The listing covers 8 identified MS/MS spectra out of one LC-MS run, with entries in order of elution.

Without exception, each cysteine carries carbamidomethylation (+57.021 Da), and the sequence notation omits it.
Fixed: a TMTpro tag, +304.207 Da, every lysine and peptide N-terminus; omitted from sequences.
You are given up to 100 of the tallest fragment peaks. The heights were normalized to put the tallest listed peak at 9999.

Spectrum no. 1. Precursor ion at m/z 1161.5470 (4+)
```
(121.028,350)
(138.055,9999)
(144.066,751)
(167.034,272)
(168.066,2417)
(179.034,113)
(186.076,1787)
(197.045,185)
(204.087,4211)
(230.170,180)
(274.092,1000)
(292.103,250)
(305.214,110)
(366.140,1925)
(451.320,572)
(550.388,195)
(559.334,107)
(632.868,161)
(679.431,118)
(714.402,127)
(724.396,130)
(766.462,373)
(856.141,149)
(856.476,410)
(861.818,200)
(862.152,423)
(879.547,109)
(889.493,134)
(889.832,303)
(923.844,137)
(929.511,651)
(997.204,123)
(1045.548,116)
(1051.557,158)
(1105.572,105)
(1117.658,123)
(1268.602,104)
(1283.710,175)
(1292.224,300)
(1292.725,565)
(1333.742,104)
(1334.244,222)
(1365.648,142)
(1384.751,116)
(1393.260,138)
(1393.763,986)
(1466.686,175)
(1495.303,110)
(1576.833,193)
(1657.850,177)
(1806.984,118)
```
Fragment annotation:
138.055 ox HexNAc fragment
144.066 ox HexNAc fragment
168.066 ox HexNAc-2H2O
186.076 ox HexNAc-H2O
204.087 ox HexNAc
274.092 ox NeuAc-H2O
292.103 ox NeuAc
305.214 tag ion
366.140 ox HexHexNAc
451.320 y1
550.388 y2
559.334 b5++
632.868 b6++
679.431 y3
714.402 b7++
766.462 y4
861.818 Y0+++
862.152 Y0+++ iso1
879.547 y5
929.511 Y1+++
997.204 Y2+++
1117.658 b5
1292.224 Y0++
1292.725 Y0++ iso1
1393.763 Y1++
1495.303 Y2++
ID: GKEGHFYYNISEVK plus an N-glycan near 2060 Da; its composition is open, 0.90

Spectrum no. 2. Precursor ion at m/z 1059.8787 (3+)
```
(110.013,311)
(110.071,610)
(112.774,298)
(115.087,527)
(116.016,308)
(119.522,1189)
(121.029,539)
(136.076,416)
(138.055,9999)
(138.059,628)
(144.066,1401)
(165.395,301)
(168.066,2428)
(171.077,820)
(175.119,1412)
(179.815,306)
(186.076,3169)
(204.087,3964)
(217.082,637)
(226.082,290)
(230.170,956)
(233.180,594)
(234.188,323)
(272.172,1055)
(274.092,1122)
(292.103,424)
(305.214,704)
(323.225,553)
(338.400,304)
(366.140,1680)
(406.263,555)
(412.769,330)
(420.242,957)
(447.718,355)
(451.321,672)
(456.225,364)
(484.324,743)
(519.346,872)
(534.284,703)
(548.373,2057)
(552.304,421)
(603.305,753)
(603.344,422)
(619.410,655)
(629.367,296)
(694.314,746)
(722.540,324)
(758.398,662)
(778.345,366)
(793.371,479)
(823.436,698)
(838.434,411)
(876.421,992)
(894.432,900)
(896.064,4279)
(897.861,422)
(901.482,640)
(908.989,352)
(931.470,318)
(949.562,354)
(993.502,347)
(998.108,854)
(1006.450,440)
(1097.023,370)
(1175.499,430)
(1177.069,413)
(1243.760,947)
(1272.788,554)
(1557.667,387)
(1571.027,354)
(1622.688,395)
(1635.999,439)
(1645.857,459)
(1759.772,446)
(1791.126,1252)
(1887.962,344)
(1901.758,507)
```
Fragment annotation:
138.055 ox HexNAc fragment
144.066 ox HexNAc fragment
168.066 ox HexNAc-2H2O
186.076 ox HexNAc-H2O
204.087 ox HexNAc
274.092 ox NeuAc-H2O
292.103 ox NeuAc
305.214 tag ion
366.140 ox HexHexNAc
406.263 b1
451.321 y1
519.346 b2
548.373 y2
619.410 y3
896.064 Y0++
949.562 y6
1243.760 b9
1272.788 y9
1791.126 Y0
ID: TLPILTTQAPK with O-linked sugar of composition HexNAc3Hex3NeuAc1 (+1386.492 Da); the site is not settled, 0.90

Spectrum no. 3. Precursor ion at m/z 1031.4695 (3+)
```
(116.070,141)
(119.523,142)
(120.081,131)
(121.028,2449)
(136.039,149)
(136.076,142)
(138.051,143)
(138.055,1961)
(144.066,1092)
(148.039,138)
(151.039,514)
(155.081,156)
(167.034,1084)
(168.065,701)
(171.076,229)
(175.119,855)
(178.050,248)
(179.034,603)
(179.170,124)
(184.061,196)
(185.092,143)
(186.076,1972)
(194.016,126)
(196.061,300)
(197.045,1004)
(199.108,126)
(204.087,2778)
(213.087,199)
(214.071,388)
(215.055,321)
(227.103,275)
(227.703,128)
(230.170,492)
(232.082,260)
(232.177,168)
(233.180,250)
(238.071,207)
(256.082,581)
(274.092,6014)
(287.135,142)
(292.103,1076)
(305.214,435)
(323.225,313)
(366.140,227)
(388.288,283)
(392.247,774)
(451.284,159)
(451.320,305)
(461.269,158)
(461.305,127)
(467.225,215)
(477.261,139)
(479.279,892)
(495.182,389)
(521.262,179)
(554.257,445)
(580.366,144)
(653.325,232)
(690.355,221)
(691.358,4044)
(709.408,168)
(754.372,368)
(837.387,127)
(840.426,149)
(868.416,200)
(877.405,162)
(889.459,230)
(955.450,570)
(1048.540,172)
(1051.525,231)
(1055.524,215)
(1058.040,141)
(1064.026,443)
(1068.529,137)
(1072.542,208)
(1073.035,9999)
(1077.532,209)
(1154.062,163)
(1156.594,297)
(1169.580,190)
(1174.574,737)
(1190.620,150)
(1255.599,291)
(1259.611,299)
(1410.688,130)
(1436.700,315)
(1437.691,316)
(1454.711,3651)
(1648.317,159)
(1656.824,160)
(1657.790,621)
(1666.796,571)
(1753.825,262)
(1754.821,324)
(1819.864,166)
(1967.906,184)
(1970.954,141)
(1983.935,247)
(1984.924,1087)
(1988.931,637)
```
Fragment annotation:
136.076 immonium Y
138.055 ox HexNAc fragment
144.066 ox HexNAc fragment
168.065 ox HexNAc-2H2O
175.119 y1
185.092 int SP
186.076 ox HexNAc-H2O
199.108 int PT
204.087 ox HexNAc
213.087 int PD
274.092 ox NeuAc-H2O
287.135 y2-NH3
292.103 ox NeuAc
305.214 tag ion
366.140 ox HexHexNAc
392.247 b1
451.284 a2
461.269 b2-H2O
467.225 y3
479.279 b2
554.257 y4
653.325 y5
691.358 b4
754.372 y6
868.416 y7
889.459 b6
955.450 y8
1068.529 y9
1073.035 Y0++
1077.532 b8
1169.580 y10
1174.574 Y1++
1190.620 b9
1436.700 y13-H2O
1437.691 y13-NH3
1454.711 y13
1666.796 y15
1753.825 y16
1754.821 y16 iso1
1970.954 b16
ID: SSPDPTSTLSNTVSYER plus O-linked sugar of composition HexNAc1Hex1NeuAc2 (+947.323 Da), site not determined, 0.90

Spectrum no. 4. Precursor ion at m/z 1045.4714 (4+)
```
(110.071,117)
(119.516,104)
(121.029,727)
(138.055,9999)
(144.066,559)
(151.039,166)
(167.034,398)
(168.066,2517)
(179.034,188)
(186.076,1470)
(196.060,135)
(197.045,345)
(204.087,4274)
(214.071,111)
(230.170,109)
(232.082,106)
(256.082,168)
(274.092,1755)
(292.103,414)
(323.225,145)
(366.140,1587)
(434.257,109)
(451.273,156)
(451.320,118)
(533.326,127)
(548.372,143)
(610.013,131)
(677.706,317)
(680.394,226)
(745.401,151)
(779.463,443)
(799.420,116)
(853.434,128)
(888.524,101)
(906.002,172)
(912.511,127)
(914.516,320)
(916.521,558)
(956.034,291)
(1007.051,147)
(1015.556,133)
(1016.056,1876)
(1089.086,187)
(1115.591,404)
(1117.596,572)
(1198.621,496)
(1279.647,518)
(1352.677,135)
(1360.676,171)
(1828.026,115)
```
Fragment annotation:
110.071 immonium H
138.055 ox HexNAc fragment
144.066 ox HexNAc fragment
168.066 ox HexNAc-2H2O
186.076 ox HexNAc-H2O
204.087 ox HexNAc
274.092 ox NeuAc-H2O
292.103 ox NeuAc
366.140 ox HexHexNAc
434.257 b1
451.320 y1
533.326 b2
610.013 Y0+++
677.706 Y1+++
680.394 b3
745.401 Y2+++
779.463 b4
799.420 Y3+++
853.434 Y4+++
888.524 a5
912.511 y5
914.516 Y0++
916.521 b5
1016.056 Y1++
1089.086 Y1+Fuc++
1117.596 Y2++
1198.621 Y3++
1279.647 Y4++
1360.676 b9-NH3
1828.026 Y0
ID: EVFVHPN[Glycan:HexNAc4Hex5Fuc1NeuAc2]YSK, 0.90

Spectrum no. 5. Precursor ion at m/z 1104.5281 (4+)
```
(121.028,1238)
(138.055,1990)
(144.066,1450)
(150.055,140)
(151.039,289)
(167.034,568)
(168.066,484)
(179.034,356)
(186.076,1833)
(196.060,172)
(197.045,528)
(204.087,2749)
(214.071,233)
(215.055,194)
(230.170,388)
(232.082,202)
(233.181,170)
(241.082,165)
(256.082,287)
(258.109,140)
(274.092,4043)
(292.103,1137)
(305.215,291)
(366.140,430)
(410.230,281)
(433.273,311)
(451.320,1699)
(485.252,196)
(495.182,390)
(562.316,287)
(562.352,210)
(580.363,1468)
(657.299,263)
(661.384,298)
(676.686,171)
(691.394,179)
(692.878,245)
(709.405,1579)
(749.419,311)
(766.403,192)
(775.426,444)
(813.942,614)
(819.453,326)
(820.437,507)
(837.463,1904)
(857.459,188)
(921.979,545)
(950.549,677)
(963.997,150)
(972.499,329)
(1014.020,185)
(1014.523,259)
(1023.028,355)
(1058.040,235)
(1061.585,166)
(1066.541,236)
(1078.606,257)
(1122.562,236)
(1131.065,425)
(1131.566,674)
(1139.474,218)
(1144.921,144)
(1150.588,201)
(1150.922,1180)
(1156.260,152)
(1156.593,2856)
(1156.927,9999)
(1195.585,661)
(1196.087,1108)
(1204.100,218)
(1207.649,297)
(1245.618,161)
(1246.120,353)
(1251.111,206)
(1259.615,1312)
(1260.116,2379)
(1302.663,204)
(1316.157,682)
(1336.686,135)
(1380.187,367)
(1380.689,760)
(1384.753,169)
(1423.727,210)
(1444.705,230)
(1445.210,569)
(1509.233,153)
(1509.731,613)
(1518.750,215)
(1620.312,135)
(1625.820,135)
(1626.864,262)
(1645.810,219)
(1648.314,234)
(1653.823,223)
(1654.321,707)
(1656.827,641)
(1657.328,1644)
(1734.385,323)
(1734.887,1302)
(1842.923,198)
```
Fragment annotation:
138.055 ox HexNAc fragment
144.066 ox HexNAc fragment
168.066 ox HexNAc-2H2O
186.076 ox HexNAc-H2O
204.087 ox HexNAc
258.109 int QE
274.092 ox NeuAc-H2O
292.103 ox NeuAc
305.215 tag ion
366.140 ox HexHexNAc
410.230 y4-H2O++
433.273 b1
451.320 y1
562.316 b2
562.352 y2-H2O
580.363 y2
661.384 b3
691.394 y3-H2O
692.878 b9++
709.405 y3
749.419 b10++
775.426 b4
813.942 b11++
819.453 y4-H2O
820.437 y4-NH3
837.463 y4
857.459 b12++
921.979 b13++
950.549 y5
963.997 b14-NH3++
972.499 b14++
1014.020 b15-H2O++
1014.523 b15-NH3++
1023.028 b15++
1061.585 y6-NH3
1066.541 b16++
1078.606 y6
1131.065 b17++
1131.566 b17++ iso1
1156.593 Y0+++
1156.927 Y0+++ iso1
1195.585 b18++
1196.087 b18++ iso1
1207.649 y7
1251.111 b19-NH3++
1259.615 b19++
1260.116 b19++ iso1
1316.157 b20++
1336.686 y8
1380.187 b21++
1380.689 b21++ iso1
1384.753 b9
1423.727 y9
1444.705 b22++
1445.210 y22-NH3++
1509.233 b23++
1509.731 y23-NH3++
1625.820 y11
1626.864 b11
1734.385 Y0++
ID: QEVNPVRQEIESETTSEEQIQEEK with O-linked sugar of composition HexNAc1Hex1NeuAc2 (+947.323 Da) (unlocalised), 0.90

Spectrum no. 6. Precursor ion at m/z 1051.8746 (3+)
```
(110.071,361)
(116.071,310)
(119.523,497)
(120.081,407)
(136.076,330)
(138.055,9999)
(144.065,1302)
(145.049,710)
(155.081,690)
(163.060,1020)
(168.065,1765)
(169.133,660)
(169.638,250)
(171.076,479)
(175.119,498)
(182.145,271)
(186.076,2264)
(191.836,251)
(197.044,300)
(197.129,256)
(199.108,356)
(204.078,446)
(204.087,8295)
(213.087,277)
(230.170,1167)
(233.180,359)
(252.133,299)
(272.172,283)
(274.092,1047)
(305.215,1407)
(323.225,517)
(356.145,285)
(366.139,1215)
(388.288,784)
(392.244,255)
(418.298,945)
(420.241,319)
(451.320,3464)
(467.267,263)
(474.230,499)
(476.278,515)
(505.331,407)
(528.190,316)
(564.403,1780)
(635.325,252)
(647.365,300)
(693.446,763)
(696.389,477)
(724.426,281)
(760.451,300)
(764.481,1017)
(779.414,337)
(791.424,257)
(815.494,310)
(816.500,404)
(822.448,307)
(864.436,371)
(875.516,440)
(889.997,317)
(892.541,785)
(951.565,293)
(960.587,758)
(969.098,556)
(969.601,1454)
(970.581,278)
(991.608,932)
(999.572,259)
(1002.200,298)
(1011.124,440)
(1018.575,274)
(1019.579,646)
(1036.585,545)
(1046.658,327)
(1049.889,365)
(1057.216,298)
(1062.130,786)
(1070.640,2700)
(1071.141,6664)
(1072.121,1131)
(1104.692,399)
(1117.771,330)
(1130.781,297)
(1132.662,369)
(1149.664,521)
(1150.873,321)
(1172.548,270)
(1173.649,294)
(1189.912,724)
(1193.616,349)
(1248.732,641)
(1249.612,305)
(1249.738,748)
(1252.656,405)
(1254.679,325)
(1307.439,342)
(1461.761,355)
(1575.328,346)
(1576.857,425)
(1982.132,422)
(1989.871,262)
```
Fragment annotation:
138.055 ox HexNAc fragment
144.065 ox HexNAc fragment
168.065 ox HexNAc-2H2O
186.076 ox HexNAc-H2O
204.087 ox HexNAc
305.215 tag ion
366.139 ox HexHexNAc
418.298 b1
451.320 y1
505.331 b2
528.190 ox Hex2HexNAc
564.403 y2
693.446 y3
760.451 y11++
764.481 y4
815.494 b5-H2O
875.516 y5-NH3
892.541 y5
969.098 Y0++
991.608 y6
1070.640 Y1++
1071.141 Y1++ iso1
1104.692 y7
ID: ISN[Glycan:HexNAc2Hex5]LTIVQAEIK, 0.90

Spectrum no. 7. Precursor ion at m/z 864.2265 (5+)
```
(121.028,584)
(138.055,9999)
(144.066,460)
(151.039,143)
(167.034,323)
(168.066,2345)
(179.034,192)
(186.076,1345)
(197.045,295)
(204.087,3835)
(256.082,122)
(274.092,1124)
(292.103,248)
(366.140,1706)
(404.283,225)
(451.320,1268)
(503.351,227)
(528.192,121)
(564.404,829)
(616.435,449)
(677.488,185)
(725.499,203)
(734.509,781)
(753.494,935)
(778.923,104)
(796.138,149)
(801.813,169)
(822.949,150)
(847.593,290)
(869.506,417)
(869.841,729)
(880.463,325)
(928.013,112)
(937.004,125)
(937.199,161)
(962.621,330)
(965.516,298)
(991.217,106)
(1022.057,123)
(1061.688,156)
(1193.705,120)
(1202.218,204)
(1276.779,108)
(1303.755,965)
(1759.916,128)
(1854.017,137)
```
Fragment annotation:
138.055 ox HexNAc fragment
144.066 ox HexNAc fragment
168.066 ox HexNAc-2H2O
186.076 ox HexNAc-H2O
204.087 ox HexNAc
274.092 ox NeuAc-H2O
292.103 ox NeuAc
366.140 ox HexHexNAc
404.283 b1
451.320 y1
503.351 b2
528.192 ox Hex2HexNAc
564.404 y2
616.435 b3
677.488 y3
725.499 a4
734.509 y4
753.494 b4
778.923 b11++
801.813 Y0+++
847.593 y5
869.506 Y1+++
869.841 Y1+++ iso1
937.199 Y2+++
962.621 y6
991.217 Y3+++
1061.688 y7
1202.218 Y0++
1276.779 y9
1303.755 Y1++
ID: VVLHPN[Glycan:HexNAc4Hex5NeuAc1]YSQVDIGLIK, 0.90

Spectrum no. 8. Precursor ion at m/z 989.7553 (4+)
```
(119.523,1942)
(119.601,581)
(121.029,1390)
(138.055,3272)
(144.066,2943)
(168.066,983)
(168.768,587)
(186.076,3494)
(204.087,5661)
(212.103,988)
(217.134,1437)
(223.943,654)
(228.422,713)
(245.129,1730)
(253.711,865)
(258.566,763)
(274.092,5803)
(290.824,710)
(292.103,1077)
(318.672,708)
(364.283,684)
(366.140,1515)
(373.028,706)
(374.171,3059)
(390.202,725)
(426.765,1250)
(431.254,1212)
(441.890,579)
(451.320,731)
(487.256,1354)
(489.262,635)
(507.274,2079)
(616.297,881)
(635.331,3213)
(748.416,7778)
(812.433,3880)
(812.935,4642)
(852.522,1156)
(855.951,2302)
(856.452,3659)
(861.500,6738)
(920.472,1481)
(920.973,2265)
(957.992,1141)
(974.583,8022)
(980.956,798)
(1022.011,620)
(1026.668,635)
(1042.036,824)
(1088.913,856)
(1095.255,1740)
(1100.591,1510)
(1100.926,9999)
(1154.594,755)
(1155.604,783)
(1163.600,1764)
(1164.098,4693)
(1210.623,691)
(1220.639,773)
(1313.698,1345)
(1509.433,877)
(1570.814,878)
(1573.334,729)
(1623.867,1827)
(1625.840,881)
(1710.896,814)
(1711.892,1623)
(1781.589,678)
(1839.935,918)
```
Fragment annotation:
138.055 ox HexNAc fragment
144.066 ox HexNAc fragment
168.066 ox HexNAc-2H2O
186.076 ox HexNAc-H2O
204.087 ox HexNAc
212.103 int PN
217.134 int PF-CO
245.129 int PF
274.092 ox NeuAc-H2O
292.103 ox NeuAc
366.140 ox HexHexNAc
374.171 int PFE
390.202 int FEL
426.765 y5++
451.320 y1
487.256 int LPFE
489.262 b2-H2O
507.274 b2
616.297 int PFELE
635.331 b3
748.416 b4
812.433 y13++
812.935 y13++ iso1
852.522 y5
855.951 y14++
856.452 y14++ iso1
861.500 b5
920.472 y15++
920.973 y15++ iso1
974.583 b6
1100.591 Y0+++
1154.594 y19-H2O++
1163.600 y19++
1164.098 y19++ iso1
1313.698 y10
1623.867 y13
1710.896 y14
1711.892 y14 iso1
1839.935 y15
ID: SDQLILPFELESPNVATSSDSGTRK with O-linked sugar of composition HexNAc1Hex1NeuAc1 (+656.228 Da) (unlocalised), 0.90

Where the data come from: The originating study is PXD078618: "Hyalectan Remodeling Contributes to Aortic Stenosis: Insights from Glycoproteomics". Sample organism: Homo sapiens. Recorded for this sample: material: aortic valve leaflet; extract: guanidine HCl extract, glycopeptide enriched (HILIC-Z); multiplexed groups: control valve, noncalcified and calcified regions of diseased valve, pooled reference. Protease for the digest: trypsin. The mass spectrometer used was Orbitrap Ascend, with HCD as the fragmentation method.